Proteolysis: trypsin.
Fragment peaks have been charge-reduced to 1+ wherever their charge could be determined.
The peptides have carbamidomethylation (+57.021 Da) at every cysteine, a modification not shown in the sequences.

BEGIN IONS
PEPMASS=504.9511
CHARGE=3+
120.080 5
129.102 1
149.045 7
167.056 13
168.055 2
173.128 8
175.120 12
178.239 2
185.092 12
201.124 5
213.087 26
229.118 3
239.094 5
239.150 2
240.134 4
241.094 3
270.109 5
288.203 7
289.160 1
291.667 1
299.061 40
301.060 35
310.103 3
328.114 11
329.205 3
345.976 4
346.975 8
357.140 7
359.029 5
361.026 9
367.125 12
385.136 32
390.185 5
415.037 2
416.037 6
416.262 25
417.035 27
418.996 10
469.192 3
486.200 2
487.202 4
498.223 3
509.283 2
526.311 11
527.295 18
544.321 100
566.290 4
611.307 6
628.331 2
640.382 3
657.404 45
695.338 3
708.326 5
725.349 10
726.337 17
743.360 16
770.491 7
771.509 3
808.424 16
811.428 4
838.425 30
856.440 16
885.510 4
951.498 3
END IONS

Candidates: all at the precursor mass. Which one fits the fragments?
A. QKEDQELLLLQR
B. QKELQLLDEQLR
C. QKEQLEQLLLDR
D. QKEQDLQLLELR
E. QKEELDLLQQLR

QKEELDLLQQLR, option E.

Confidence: almost certain, 99%
Peaks accounted for: 120.080 = b2-H2O^2 | 175.120 = y1 | 185.092 = b3-NH3^2 | 201.124 = internal LD-CO | 229.118 = internal LD | 239.150 = b2-H2O | 240.134 = b2-NH3 | 288.203 = y2 | 329.205 = y5^2 | 416.262 = y3 | 487.202 = internal EELD | 498.223 = b4-NH3 | 526.311 = y4-H2O | 527.295 = y4-NH3 | 544.321 = y4 | 611.307 = b5-NH3 | 628.331 = b5 | 640.382 = y5-NH3 | 657.404 = y5 | 725.349 = b6-H2O | 726.337 = b6-NH3 | 743.360 = b6 | 770.491 = y6 | 838.425 = b7-H2O | 856.440 = b7 | 885.510 = y7